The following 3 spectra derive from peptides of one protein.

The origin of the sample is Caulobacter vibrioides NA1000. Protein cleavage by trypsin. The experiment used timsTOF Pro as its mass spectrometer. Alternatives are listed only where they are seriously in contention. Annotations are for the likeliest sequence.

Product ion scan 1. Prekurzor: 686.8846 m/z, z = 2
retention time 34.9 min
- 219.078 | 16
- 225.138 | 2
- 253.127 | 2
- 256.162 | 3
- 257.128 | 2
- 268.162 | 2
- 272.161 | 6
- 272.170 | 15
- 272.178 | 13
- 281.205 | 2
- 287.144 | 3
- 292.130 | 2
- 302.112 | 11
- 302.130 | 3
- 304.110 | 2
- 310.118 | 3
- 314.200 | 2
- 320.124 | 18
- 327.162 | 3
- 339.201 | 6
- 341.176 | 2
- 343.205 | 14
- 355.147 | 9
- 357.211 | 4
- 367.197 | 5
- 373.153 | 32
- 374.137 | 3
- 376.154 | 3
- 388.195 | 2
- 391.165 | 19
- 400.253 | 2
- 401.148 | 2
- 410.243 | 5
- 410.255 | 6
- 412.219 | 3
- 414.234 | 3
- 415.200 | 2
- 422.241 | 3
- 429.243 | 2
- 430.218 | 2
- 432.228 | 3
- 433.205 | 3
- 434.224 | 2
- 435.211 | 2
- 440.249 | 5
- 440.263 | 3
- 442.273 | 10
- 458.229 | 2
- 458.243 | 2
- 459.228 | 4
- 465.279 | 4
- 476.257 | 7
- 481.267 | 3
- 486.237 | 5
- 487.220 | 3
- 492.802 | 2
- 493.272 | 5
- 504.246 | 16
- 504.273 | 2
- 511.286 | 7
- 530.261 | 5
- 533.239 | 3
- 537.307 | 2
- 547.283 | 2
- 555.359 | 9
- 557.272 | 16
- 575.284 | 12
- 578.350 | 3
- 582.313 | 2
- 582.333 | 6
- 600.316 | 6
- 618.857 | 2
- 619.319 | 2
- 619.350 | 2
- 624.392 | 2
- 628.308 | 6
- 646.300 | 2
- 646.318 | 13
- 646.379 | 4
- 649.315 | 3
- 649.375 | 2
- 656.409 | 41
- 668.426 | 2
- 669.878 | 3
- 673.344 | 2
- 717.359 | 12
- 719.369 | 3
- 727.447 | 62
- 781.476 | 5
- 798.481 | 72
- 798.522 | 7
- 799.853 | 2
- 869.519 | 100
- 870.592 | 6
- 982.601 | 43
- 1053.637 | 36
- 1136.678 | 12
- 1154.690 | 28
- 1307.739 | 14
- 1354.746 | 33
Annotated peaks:
- y2 +PR, 272.170
- y3 +A, 343.205
- y4 +V, 442.273
- y5 +I, 555.359
- y6 +T, 656.409
- y7 +A, 727.447
- y8 +A, 798.481
- y9 +A, 869.519
- y10 +L, 982.601
- y11 +A, 1053.637
- y12 +T, 1154.690
- b2 +M(ox)A, 219.078
- b3 +T, 320.124
- b4 +A, 391.165
- b5 +L, 504.246
- b6 +A, 575.284
- b7 +A, 646.318
- b8 +A, 717.359
- y12-H2O, 1136.678
- b3-H2O, 302.112
- b4-CH4SO, 327.162
- b4-H2O, 373.153
- b5-CH4SO, 440.249
- b5-H2O, 486.237
- b6-CH4SO, 511.286
- b6-H2O, 557.272
- b7-H2O, 628.308
- a3, 292.130
- int. VAP, 268.162
- int. ATAL, 357.211
Potential peptides: {"M(ox)ATALAAATIVAPR": "99%"}

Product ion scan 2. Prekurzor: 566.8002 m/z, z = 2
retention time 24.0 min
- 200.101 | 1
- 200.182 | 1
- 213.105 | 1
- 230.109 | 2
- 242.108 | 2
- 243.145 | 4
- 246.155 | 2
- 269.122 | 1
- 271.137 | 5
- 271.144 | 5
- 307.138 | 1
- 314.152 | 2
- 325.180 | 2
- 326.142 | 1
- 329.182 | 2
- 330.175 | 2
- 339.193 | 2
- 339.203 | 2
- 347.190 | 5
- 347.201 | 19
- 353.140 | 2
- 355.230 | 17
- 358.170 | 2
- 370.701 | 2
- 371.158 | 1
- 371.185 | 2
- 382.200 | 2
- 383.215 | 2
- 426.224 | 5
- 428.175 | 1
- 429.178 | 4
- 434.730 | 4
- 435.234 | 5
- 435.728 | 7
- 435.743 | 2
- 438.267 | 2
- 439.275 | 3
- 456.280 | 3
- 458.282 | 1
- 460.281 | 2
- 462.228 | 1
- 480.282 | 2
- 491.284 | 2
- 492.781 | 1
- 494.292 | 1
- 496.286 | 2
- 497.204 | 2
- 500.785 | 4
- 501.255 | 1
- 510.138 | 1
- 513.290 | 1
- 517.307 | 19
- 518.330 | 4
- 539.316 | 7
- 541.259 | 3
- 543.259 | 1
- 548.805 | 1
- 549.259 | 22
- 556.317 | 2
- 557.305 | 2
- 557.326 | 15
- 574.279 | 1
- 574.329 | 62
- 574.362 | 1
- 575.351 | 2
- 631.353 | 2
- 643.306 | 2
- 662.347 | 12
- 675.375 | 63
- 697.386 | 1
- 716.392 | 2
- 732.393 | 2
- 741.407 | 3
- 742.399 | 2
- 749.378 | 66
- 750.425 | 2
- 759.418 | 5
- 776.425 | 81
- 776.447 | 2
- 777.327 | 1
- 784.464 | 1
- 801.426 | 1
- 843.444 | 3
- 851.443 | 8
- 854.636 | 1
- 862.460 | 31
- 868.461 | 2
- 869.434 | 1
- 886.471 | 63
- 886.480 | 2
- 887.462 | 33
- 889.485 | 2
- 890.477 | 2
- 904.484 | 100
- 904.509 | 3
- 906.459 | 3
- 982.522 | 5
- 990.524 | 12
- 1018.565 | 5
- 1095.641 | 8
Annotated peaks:
- y2 +AR, 246.155
- y3 +T, 347.201
- y4 +D, 462.228
- y5 +S, 549.259
- y6 +L, 662.347
- y7 +S, 749.378
- y8 +I, 862.460
- y10 +GA, 990.524
- b3 +AAG, 200.101
- b4 +A, 271.137
- b10, 887.462
- y3-NH3, 330.175
- b10-H2O, 869.434
- a4, 243.145
- int. GAIS, 329.182
Potential peptides: {"AAGAISLSDTAR": "99%"}

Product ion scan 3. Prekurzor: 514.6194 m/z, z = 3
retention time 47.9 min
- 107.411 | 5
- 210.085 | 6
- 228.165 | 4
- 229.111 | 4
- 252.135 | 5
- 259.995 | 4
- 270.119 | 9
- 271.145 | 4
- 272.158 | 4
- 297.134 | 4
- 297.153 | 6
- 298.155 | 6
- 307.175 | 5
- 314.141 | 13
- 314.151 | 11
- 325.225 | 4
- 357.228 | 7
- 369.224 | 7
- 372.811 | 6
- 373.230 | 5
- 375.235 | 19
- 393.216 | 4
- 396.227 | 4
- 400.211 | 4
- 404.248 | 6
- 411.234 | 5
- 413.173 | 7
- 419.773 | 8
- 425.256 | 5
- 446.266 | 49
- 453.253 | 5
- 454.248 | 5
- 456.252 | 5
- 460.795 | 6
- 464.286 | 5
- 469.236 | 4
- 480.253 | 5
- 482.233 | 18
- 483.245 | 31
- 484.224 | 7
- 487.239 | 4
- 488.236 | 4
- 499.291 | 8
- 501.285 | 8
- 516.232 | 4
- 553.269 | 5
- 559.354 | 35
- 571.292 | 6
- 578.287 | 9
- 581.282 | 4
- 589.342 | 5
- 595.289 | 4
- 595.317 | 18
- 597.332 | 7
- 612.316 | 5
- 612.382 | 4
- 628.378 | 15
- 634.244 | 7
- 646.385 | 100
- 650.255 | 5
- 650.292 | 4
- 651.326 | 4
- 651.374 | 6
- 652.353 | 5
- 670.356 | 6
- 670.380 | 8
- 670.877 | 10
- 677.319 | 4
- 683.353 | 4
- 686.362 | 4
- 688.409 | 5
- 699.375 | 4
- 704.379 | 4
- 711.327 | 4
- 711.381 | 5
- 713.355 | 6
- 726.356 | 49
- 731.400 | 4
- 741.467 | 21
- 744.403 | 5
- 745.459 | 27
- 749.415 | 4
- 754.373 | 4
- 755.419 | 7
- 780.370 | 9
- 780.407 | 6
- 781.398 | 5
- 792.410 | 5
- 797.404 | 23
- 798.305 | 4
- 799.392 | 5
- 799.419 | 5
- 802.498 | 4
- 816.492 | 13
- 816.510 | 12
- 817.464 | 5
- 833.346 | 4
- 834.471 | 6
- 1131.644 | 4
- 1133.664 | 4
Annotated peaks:
- y3 +VTR, 375.235
- y4 +A, 446.266
- y5 +L, 559.354
- y6 +S, 646.385
- y7 +V, 745.459
- y7++, 373.230
- y8 +A, 816.492
- y11 +ALM, 1131.644
- b5, 482.233
- b6 +L, 595.317
- b7 +M, 726.356
- b8 +A, 797.404
- y3-H2O, 357.228
- y6-H2O, 628.378
- b6-NH3, 578.287
- b8-NH3, 780.370
- int. SLA, 272.158
- int. AQP, 297.153
Potential peptides: {"NAQPALMAVSLAVTR": "99%"}

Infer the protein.
Malonyl CoA-acyl carrier protein transacylase (CCNA_01746, A0A0H3C853).

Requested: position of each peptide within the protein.
NAQPALMAVSLAVTR (60-74), AAGAISLSDTAR (103-114), MATALAAATIVAPR (215-228).

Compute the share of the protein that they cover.
They account for 41 of the protein's 314 residues (13%).